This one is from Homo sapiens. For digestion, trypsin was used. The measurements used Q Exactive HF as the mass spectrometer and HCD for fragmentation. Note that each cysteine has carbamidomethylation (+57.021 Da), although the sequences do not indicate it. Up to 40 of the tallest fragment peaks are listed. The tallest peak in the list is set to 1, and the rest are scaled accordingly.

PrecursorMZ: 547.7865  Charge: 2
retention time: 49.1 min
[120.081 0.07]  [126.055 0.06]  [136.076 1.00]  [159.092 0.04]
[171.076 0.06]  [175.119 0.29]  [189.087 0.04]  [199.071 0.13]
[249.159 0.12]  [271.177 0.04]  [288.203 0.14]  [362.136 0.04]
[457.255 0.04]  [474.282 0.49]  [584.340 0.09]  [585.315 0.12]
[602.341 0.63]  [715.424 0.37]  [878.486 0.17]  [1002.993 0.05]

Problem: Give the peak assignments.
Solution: {"136.076": "imm. Y", "159.092": "imm. W", "175.119": "y1", "189.087": "a2", "199.071": "b2-18", "271.177": "y2-17", "288.203": "y2", "362.136": "b3-18", "457.255": "y3-17", "474.282": "y3", "585.315": "y4-17", "602.341": "y4", "715.424": "y5", "878.486": "y6"}

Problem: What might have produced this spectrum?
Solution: ESYLQWLR
Posterior probability: 99%
Close rivals: none found

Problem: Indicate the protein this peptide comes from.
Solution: OTU domain-containing protein 5 (OTUD5, Q96G74), residues 405 to 412.